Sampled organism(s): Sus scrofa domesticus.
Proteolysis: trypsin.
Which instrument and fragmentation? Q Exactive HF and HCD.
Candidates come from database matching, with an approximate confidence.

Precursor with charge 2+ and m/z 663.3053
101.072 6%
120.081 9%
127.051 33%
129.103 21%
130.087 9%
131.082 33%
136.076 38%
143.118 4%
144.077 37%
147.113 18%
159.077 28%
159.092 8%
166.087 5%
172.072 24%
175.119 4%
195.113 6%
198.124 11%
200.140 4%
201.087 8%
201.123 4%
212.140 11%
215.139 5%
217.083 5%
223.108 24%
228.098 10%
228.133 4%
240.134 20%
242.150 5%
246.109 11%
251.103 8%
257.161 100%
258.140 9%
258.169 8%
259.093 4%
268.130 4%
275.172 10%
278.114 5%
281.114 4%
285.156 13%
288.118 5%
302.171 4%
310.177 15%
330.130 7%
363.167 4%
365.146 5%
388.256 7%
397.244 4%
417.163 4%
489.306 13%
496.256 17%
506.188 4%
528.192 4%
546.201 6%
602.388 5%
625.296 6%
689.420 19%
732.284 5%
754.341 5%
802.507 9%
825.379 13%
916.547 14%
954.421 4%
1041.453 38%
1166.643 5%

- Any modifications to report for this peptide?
  Yes - carbamidomethylation on the N-terminus.

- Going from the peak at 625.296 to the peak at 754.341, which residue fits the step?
  The interval measures 129.045 and matches glutamate (E), residue mass 129.043.

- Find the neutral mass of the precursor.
  1324.596 Da; that is (m/z − 1.00728) times 2.

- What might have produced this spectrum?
  (+57.02)-NISEAEEWYK 0.85

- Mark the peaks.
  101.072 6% ?
120.081 9% ?
127.051 33% ?
129.103 21% y1-H2O
130.087 9% y1-NH3
131.082 33% ?
136.076 38% Imm-Y
143.118 4% ?
144.077 37% a1
147.113 18% y1
159.077 28% ?
159.092 8% Imm-W
166.087 5% ?
172.072 24% b1
175.119 4% ?
195.113 6% ?
198.124 11% ?
200.140 4% ?
201.087 8% internal EA
201.123 4% internal IS
212.140 11% ?
215.139 5% ?
217.083 5% internal SE
223.108 24% ?
228.098 10% ?
228.133 4% ?
240.134 20% ?
242.150 5% ?
246.109 11% ?
251.103 8% ?
257.161 100% a2
258.140 9% ?
258.169 8% ?
259.093 4% internal EE
268.130 4% b2-NH3
275.172 10% ?
278.114 5% ?
281.114 4% ?
285.156 13% b2
288.118 5% internal SEA
302.171 4% ?
310.177 15% y2
330.130 7% internal EAE
363.167 4% ?
365.146 5% ?
388.256 7% ?
397.244 4% ?
417.163 4% internal SEAE
489.306 13% ?
496.256 17% y3
506.188 4% ?
528.192 4% ?
546.201 6% ?
602.388 5% ?
625.296 6% y4
689.420 19% ?
732.284 5% ?
754.341 5% y5
802.507 9% ?
825.379 13% y6
916.547 14% ?
954.421 4% y7
1041.453 38% y8
1166.643 5% ?

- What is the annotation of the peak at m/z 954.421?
  m/z 954.421 = y7; the last 7 residues (EAEEWYK), charge 1+.

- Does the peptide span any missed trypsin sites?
  There are none.